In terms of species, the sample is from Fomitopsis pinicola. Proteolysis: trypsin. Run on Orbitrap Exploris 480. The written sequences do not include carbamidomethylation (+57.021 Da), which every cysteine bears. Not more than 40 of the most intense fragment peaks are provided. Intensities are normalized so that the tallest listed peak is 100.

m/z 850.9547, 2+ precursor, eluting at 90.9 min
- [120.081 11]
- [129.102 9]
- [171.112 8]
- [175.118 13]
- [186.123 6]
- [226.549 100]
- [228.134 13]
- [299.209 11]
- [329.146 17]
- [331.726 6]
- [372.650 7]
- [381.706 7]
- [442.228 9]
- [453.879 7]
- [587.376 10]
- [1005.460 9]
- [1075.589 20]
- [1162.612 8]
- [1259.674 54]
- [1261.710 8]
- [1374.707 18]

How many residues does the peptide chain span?
Residue count: 15.

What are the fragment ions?
175.118 -> y1, 587.376 -> y4, 1075.589 -> y8, 1162.612 -> y9, 1259.674 -> y10, 1374.707 -> y11, 171.112 -> b2, 228.134 -> b3, 442.228 -> b5, 329.146 -> internal GGVD

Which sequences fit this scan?
IGGVDPSPEYVLLWR
Chance of being right: 99%

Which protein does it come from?
PH domain-containing protein (FOMPIDRAFT_1131897, S8DR23, Fomitopsis schrenkii), residues 984 to 998.